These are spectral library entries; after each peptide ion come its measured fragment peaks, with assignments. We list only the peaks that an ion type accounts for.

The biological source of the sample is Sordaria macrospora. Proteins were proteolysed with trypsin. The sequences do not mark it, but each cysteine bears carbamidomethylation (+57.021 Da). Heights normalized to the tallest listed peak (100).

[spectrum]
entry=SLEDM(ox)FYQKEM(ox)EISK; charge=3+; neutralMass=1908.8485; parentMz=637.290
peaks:
136.075[6] "Imm-Y"
147.113[7] "y1"
173.128[100] "a2"
201.123[19] "b2"
215.138[3] "int(LE-CO)"
234.144[17] "y2"
243.134[2] "int(LE)"
263.070[2] "int(DM(ox))"
312.158[1] "y5^2+"
347.226[4] "y3"
374.102[9] "int(EDM(ox)-H2O)"
392.110[5] "int(EDM(ox))"
476.267[2] "y4"
586.286[2] "y9^2+"
623.302[2] "y5"
627.814[2] "y10-CH4SO^2+"
659.821[2] "y10^2+"
701.332[8] "y11-CH4SO^2+"
733.333[3] "y11^2+"
752.343[4] "y6"
758.851[8] "y12-CH4SO^2+"
790.846[4] "y12^2+"
816.440[3] "y7-CH4SO"
823.372[19] "y13-CH4SO^2+"
846.356[8] "y13-H2O^2+"
855.377[14] "y13^2+"
880.439[5] "y7"
944.502[2] "y8-CH4SO"
991.459[3] "y8-NH3"
1008.495[5] "y8"
1171.551[7] "y9"
ID confidence: 99%

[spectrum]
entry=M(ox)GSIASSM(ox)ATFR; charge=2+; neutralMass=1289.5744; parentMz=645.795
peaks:
141.066[17] "b2-CH4SO"
173.129[8] "int(SI-CO)"
175.119[7] "y1"
177.069[14] "a2"
201.124[3] "int(SI)"
205.064[96] "b2"
228.098[8] "b3-CH4SO"
264.101[3] "a3"
274.085[37] "b3-H2O"
292.096[36] "b3"
322.186[8] "y2"
329.181[3] "int(GSIA)"
387.167[14] "b4-H2O"
406.206[2] "y3-NH3"
412.219[7] "b5-CH4SO"
423.234[5] "y3"
494.272[9] "y4"
577.305[4] "y5-CH4SO"
641.305[9] "y5"
664.339[15] "y6-CH4SO"
728.340[22] "y6"
751.371[54] "y7-CH4SO"
815.370[66] "y7"
822.409[73] "y8-CH4SO"
868.395[5] "y8-H2O"
886.404[100] "y8"
935.494[39] "y9-CH4SO"
999.496[36] "y9"
1068.518[4] "y10-H2O"
1086.519[12] "y10"
1143.535[5] "y11"
ID confidence: 99%

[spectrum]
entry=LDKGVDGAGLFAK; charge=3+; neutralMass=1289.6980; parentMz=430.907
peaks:
101.071[9] "int(GA-CO)"
120.081[34] "Imm-F"
129.066[9] "int(GA)"
129.102[76] "y1-H2O"
130.086[17] "y1-NH3"
143.117[21] "int(GL-CO)"
145.061[2] "int(DG-CO)"
147.113[38] "y1"
157.098[2] "int(GV)"
171.113[10] "int(GL)"
173.056[8] "int(DG)"
183.112[3] "y3^2+"
186.088[2] "int(GAG)"
191.118[5] "int(FA-CO)"
200.139[9] "y2-H2O"
201.123[7] "a2"
218.150[45] "y2"
219.115[3] "int(FA)"
229.117[3] "b2"
244.090[2] "int(DGA)"
244.128[8] "int(DK)"
261.160[3] "int(LF)"
301.151[4] "int(DKG)"
318.181[21] "int(GLF)"
329.144[2] "int(GVDG)"
357.213[3] "b3"
365.218[69] "y3"
396.222[2] "b4-H2O"
400.218[10] "int(DKGV)"
414.234[4] "b4"
478.302[16] "y4"
485.309[7] "a5"
513.302[13] "b5"
531.801[9] "y11^2+"
535.323[100] "y5"
589.312[11] "y12^2+"
606.360[16] "y6"
628.329[4] "b6"
663.380[33] "y7"
667.342[3] "b7-H2O"
685.348[13] "b7"
760.396[3] "y8-H2O"
778.410[28] "y8"
813.405[4] "b9"
916.483[3] "y10-H2O"
934.496[34] "y10"
ID confidence: 99%

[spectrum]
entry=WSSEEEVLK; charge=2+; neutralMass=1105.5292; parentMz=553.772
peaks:
84.081[6] "Imm-K-NH3"
86.097[9] "Imm-L/I"
102.055[2] "Imm-E"
129.103[11] "y1-H2O"
130.087[10] "y1-NH3"
147.113[23] "y1"
159.092[100] "Imm-W"
199.072[2] "int(SE-H2O)"
217.083[3] "int(SE)"
241.082[2] "int(EE-H2O)"
242.186[3] "y2-H2O"
246.124[9] "a2"
259.092[7] "int(EE)"
260.197[21] "y2"
274.118[10] "b2"
304.112[1] "int(SSE)"
340.150[1] "int(EEV-H2O)"
343.138[3] "b3-H2O"
346.124[3] "int(SEE)"
358.161[4] "int(EEV)"
359.266[11] "y3"
370.123[2] "int(EEE-H2O)"
388.135[3] "int(EEE)"
470.294[2] "y4-H2O"
475.168[8] "int(SEEE)"
488.307[10] "y4"
545.256[4] "parent-NH3^2+"
599.338[4] "y5-H2O"
617.349[13] "y5"
728.377[5] "y6-H2O"
746.393[15] "y6"
815.409[3] "y7-H2O"
833.425[57] "y7"
920.455[55] "y8"
ID confidence: 99%

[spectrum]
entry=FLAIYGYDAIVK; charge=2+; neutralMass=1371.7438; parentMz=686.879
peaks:
129.102[7] "y1-H2O"
130.086[2] "y1-NH3"
136.076[14] "Imm-Y"
147.113[7] "y1"
157.134[22] "int(LA-CO)"
185.129[11] "int(LA)"
221.092[2] "int(YG)"
233.164[95] "a2"
246.180[11] "y2"
249.160[3] "int(IY-CO)"
261.160[100] "b2"
277.156[2] "int(IY)"
298.212[2] "int(LAI)"
300.155[3] "int(DAI)"
332.196[67] "b3"
336.117[6] "int(GYD)"
348.191[3] "int(AIY)"
359.265[7] "y3"
399.222[1] "int(DAIV)"
407.156[16] "int(GYDA)"
430.303[18] "y4"
499.180[7] "int(YGYD)"
545.328[7] "y5"
708.388[9] "y6"
765.416[36] "y7"
928.480[73] "y8"
1041.556[24] "y9"
1112.596[37] "y10"
ID confidence: 99%